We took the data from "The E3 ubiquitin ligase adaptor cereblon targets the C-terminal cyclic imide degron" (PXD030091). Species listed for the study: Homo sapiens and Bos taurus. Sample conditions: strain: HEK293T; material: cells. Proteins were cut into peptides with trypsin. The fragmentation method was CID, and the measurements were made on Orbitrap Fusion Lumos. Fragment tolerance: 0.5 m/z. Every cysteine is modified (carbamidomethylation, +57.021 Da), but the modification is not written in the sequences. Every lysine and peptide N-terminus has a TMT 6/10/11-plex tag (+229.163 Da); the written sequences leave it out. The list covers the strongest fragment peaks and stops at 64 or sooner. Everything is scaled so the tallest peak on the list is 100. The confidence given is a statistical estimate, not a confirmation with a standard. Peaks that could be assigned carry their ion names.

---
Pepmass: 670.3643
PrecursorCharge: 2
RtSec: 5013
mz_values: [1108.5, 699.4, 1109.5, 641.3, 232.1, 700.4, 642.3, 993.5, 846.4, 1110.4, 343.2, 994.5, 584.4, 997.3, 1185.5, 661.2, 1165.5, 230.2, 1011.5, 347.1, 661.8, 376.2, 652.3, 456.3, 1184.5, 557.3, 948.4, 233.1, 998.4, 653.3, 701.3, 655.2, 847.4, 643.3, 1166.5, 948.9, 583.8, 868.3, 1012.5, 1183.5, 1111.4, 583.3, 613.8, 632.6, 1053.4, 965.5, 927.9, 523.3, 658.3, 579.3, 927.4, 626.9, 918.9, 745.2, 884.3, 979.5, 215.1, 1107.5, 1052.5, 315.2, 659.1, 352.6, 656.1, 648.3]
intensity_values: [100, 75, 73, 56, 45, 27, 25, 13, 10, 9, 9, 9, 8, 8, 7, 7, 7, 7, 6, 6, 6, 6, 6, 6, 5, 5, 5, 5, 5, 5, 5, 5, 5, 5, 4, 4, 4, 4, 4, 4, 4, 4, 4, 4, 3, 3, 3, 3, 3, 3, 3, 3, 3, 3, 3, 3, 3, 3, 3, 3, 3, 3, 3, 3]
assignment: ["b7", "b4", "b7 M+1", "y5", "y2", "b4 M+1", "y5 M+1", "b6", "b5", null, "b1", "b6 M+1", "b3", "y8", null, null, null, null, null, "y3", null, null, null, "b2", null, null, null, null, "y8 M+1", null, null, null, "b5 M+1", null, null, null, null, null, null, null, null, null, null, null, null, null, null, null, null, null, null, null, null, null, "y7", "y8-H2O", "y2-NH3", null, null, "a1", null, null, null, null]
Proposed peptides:
* LLQDFFDGR - firm
PTMs: only the fixed ones; Calculated monoisotopic mass: 1338.7135 Da; Precursor mass error: +0.4 ppm; Bonds covered: 7 of 8; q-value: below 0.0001; From protein: Heat shock 70 kDa protein 6 (HSPA6, F1MWU9); Taxon: Bos taurus; Neutral mass: 1338.714 Da; Order taken from the database: G8-R9